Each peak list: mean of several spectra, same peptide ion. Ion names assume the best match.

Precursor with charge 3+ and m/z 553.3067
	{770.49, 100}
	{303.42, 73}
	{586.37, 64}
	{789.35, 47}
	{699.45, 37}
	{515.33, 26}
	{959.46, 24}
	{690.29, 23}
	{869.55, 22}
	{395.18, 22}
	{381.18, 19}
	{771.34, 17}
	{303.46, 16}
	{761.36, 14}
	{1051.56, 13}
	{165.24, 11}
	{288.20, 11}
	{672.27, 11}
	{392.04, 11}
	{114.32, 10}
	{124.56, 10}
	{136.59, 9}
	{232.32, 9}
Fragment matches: 288.20 is y2, 515.33 is y4, 586.37 is y5, 699.45 is y6, 770.49 is y7, 869.55 is y8, 690.29 is b5, 789.35 is b6, 395.18 is b6^2+, 959.46 is b8, 672.27 is b5-18, 771.34 is b6-18, 761.36 is a6
Candidate peptides:
1) EM(ox)REQVVALANLLR (0.99)
Protein match: Enterobactin synthase component F (entF, P11454) | Taxon: Escherichia coli | Residues the ladder does not order: E1-Q5, N11-L12, L13-R14

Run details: Sample organism: Escherichia coli. Fragmentation type: HCD.